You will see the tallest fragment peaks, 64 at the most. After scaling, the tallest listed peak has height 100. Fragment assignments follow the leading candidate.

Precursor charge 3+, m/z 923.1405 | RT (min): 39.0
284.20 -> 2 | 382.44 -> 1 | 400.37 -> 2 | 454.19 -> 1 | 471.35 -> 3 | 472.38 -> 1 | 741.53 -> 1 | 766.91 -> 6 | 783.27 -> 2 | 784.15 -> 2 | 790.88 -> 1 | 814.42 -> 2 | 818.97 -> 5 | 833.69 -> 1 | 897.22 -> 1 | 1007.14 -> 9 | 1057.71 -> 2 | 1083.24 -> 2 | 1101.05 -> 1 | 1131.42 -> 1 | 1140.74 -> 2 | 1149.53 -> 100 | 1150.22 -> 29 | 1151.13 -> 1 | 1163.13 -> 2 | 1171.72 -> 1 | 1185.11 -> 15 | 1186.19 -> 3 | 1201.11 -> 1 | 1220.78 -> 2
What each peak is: 471.35: b_6, 472.38: b_6 13C, 1149.53: y_24++, 1185.11: y_25++
First choice: AAADAAPSTYGGVAGTAGPVTNTAVARPPR, tentative, 60%
Observed mass: 2766.400 Da

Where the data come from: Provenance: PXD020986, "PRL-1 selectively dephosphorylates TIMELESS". Sampled organism(s): Drosophila melanogaster. S2 cells transfected with kinases, tagged TIM/PER and PRL-1 or PRL-1 dsRNA; copper induction, MG132 and cycloheximide; immunoprecipitation, SDS-PAGE band excision, in-gel digestion; LTQ Orbitrap Elite phosphosite identification (Proteome Discoverer msf results). Enzymatic digestion was performed using trypsin. These are CID spectra acquired on LTQ Orbitrap Elite. Expect fragment mass errors of up to 0.5 m/z.